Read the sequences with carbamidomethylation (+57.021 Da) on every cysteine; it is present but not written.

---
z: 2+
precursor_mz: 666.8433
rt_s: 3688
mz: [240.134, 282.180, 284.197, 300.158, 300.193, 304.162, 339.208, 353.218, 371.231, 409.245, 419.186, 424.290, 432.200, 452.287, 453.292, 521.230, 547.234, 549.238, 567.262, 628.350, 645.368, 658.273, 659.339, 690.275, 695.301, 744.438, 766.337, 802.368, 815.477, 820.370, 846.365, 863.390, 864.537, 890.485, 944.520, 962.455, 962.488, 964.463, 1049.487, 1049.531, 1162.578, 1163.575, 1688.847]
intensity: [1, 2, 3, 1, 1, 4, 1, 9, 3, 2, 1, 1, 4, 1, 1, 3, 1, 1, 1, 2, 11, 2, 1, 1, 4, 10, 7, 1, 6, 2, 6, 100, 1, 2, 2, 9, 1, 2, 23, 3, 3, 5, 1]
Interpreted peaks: 304.162 y2; 419.186 y3; 695.301 y5; 766.337 y6; 863.390 y7; 432.200 y7(2+); 962.455 y8; 1049.487 y9; 1162.578 y10; 284.197 b3; 371.231 b4; 549.238 y4-NH3; 846.365 y7-NH3; 353.218 b4-H2O; 452.287 b5-H2O; 282.180 internal VIS-H2O; 300.193 internal VIS
Possible identities:
1) AVISVPAEFDER - 99%
Monoisotopic mass: 1331.6721 Da; Mass error: -0.1 ppm; Share of listed intensity explained: 73%; Bonds covered: 8 of 11; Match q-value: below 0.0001

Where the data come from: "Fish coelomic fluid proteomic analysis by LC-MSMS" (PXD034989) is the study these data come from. Proteolytic enzyme: trypsin. What were the spectra measured on? timsTOF Pro.